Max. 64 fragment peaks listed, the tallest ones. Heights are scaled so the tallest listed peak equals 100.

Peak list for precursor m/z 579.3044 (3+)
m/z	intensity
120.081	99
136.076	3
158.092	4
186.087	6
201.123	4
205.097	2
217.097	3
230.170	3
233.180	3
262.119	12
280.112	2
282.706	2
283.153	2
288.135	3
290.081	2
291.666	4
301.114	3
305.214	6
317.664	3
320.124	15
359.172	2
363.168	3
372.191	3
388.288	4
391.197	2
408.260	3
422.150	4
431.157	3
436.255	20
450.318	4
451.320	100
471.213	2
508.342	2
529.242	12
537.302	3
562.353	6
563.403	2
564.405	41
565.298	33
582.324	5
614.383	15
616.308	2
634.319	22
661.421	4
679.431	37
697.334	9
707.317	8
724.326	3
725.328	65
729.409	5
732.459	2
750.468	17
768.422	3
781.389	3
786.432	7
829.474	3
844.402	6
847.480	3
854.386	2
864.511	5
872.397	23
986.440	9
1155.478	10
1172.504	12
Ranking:
  (+304.21)-MEC(+57.02)FNADLK(+304.21) [0.99]
Formula: C63[13C]14H124N14[15N]4O22S2 | Error: -0.9 ppm | Share of listed intensity explained: 77% | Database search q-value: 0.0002 | Organism: Mus musculus
Matched peaks:
120.081	99	imm. F
136.076	3	?
158.092	4	int NA-CO
186.087	6	int NA
201.123	4	?
205.097	2	?
217.097	3	?
230.170	3	?
233.180	3	?
262.119	12	int FN
280.112	2	?
282.706	2	y2++
283.153	2	?
288.135	3	?
290.081	2	int EC(+57.02)
291.666	4	?
301.114	3	int NAD
305.214	6	intact tag
317.664	3	?
320.124	15	?
359.172	2	?
363.168	3	?
372.191	3	?
388.288	4	?
391.197	2	?
408.260	3	a1
422.150	4	int C(+57.02)FN
431.157	3	?
436.255	20	b1
450.318	4	?
451.320	100	y1
471.213	2	?
508.342	2	?
529.242	12	?
537.302	3	a2
562.353	6	?
563.403	2	?
564.405	41	y2
565.298	33	b2
582.324	5	?
614.383	15	?
616.308	2	?
634.319	22	?
661.421	4	y3-H2O
679.431	37	y3
697.334	9	a3
707.317	8	b3-H2O
724.326	3	?
725.328	65	b3
729.409	5	?
732.459	2	y4-H2O
750.468	17	y4
768.422	3	?
781.389	3	?
786.432	7	?
829.474	3	?
844.402	6	a4
847.480	3	y5-NH3
854.386	2	b4-H2O
864.511	5	y5
872.397	23	b4
986.440	9	b5
1155.478	10	b7-NH3
1172.504	12	b7

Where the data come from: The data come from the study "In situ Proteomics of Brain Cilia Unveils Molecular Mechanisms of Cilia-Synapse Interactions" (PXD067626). The sample derives from Mus musculus. Sample details: extract: streptavidin-enriched biotinylated proteins; fraction: fraction 6. Digested with trypsin. The method of fragmentation was HCD.